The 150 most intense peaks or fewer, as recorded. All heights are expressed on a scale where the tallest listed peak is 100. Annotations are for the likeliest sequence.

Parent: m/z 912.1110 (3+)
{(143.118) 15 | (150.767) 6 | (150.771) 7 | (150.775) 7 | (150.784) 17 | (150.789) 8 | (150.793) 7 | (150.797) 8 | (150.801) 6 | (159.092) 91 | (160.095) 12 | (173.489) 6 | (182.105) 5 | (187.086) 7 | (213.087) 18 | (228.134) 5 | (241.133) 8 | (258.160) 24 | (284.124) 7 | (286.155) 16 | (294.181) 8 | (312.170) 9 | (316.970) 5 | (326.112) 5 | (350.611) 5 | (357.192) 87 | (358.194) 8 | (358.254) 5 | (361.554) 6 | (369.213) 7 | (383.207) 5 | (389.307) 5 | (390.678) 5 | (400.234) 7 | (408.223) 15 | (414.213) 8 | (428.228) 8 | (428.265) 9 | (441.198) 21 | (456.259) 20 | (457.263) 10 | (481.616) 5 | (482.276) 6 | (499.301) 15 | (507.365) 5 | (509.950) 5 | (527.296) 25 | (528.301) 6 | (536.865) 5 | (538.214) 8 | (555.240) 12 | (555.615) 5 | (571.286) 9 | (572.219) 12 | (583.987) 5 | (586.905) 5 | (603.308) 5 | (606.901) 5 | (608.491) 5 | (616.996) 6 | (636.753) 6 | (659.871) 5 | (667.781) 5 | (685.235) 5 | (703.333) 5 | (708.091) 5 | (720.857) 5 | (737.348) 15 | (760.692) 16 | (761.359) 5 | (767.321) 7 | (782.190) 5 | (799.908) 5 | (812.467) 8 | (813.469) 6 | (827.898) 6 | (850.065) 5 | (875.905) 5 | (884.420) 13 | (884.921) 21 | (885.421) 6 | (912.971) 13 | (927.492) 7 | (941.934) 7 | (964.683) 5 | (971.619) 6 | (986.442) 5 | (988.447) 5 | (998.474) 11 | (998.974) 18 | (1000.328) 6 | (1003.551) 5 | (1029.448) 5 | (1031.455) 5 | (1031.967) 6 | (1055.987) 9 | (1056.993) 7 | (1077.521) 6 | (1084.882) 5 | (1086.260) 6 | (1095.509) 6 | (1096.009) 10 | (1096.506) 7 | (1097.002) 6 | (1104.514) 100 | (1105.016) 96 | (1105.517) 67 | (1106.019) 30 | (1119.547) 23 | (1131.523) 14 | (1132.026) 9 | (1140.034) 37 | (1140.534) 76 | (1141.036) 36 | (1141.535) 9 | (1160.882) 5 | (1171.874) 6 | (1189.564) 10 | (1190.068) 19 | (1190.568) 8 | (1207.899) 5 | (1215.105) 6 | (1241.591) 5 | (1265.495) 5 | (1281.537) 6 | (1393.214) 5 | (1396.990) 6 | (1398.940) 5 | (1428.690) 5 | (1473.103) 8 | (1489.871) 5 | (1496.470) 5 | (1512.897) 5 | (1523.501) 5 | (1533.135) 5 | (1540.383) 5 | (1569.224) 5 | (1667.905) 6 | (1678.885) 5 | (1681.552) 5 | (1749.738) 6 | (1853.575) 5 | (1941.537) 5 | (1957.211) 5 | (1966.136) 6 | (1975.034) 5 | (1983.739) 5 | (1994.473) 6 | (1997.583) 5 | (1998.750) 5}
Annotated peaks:
mz,ion
294.181,y2 +FK
408.223,y3 +N
571.286,y4 +Y
812.467,y6 +KL
927.492,y7 +D
884.420,y14^2+
941.934,y15^2+ +D
998.474,y16^2+ +I
1055.987,y17^2+ +D
1104.514,y18^2+ +P
1140.034,y19^2+ +A
1189.564,y20^2+ +V
357.192,b3 +GIW
456.259,b4 +V
527.296,b5 +A
875.905,y14-17^2+
1095.509,y18-18^2+
1096.009,y18-17^2+
1131.523,y19-17^2+
143.118,a2
428.265,a4
499.301,a5
213.087,internal PD
258.160,internal WV-28
284.124,internal APD
286.155,internal WV
441.198,internal PDID
555.240,internal PDIDN
159.092,imm(W)
160.095,imm(W) isotope
358.194,b3 isotope
457.263,b4 isotope
528.301,b5 isotope
813.469,y6 isotope
884.921,y14^2+ isotope
885.421,y14^2+ 2nd isotope
998.974,y16^2+ isotope
1096.506,y18-17^2+ isotope
1097.002,y18-17^2+ 2nd isotope
1105.016,y18^2+ isotope
1105.517,y18^2+ 2nd isotope
1106.019,y18^2+ 3rd isotope
1132.026,y19-17^2+ isotope
1140.534,y19^2+ isotope
1141.036,y19^2+ 2nd isotope
1141.535,y19^2+ 3rd isotope
1190.068,y20^2+ isotope
1190.568,y20^2+ 2nd isotope
Suggested sequence: GIWVAPDIDNPDYVHDDKLYNFK (prob. 99%)
Theoretical neutral mass: 2733.3075 Da
Error: +1.3 ppm
Explained intensity: 63%
Bonds covered: 12 of 22
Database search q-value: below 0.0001
Protein: Calreticulin (Q9STD3)
Location: 291-313
Protein's organism: Chlamydomonas reinhardtii
Precursor neutral mass: 2733.311 Da
Order taken from the database: G1-W3, N10-D16, K18-L19, F22-K23

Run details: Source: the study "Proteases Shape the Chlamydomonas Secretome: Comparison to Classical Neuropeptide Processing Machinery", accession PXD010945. The sample material stems from Chlamydomonas reinhardtii. The sample: material: soluble secretome of mating gametes; extract: SDS-PAGE gel slice, tryptic digest. Peptides were generated by digestion with trypsin. Run on Orbitrap Fusion.